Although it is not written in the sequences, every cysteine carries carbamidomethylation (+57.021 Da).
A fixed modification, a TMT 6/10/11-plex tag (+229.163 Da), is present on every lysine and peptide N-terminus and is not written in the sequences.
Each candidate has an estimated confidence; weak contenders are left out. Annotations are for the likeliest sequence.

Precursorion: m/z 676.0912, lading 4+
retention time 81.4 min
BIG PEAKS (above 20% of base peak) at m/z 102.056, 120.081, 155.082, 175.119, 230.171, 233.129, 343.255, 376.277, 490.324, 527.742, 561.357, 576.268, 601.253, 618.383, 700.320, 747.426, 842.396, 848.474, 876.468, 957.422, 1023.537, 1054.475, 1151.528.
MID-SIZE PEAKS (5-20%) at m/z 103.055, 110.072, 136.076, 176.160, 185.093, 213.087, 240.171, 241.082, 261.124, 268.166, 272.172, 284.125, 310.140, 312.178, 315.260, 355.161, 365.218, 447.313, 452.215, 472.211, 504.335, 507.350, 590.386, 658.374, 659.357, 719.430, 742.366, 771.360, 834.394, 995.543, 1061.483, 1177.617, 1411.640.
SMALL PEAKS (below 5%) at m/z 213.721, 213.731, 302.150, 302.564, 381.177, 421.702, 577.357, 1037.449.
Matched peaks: 120.081 [immonium F], 876.468 [b5], 576.268 [y10^2], 230.171 [tag ion], 155.082 [internal PG], 1054.475 [y9], 747.426 [b4], 618.383 [b3], 233.129 [internal PY-CO], 842.396 [y7], 490.324 [b2], 343.255 [b1], 1151.528 [y10], 527.742 [y9^2], 601.253 [y4], 957.422 [y8], 175.119 [y1], 700.320 [y5], 848.474 [a5], 1023.537 [b6], 102.056 [immonium E], 771.360 [y6], 261.124 [internal PY], 136.076 [immonium Y], 472.211 [y3], 213.087 [internal PD], 719.430 [a4], 310.140 [internal PPD], 315.260 [a1], 995.543 [a6], 284.125 [internal PDA], 268.166 [internal PGI], 355.161 [internal PDAA], 110.072 [immonium H], 590.386 [a3], 1177.617 [b8], 452.215 [internal PPDAA], 1411.640 [y12], 185.093 [internal PD-CO], 312.178 [y2], 365.218 [internal PGIP], 421.702 [y7^2], 302.150 [internal FPG], 1037.449 [y9-NH3], 381.177 [internal PPDA]
Interpretation: LFQEEFPGIPYPPDAAVECHR
Confidence: very high
Mods: only the fixed ones
Calculated mass: 2700.3209 Da
Mass error: +5.5 ppm
Matched intensity: 83%
Bond coverage: 18 of 20
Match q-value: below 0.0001
Stretches of unproven order: P7-G8, P10-Y11

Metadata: Taxonomy: Mus musculus. Sample details: material: skeletal muscle. Digestion: trypsin. The instrument used was Q Exactive HF.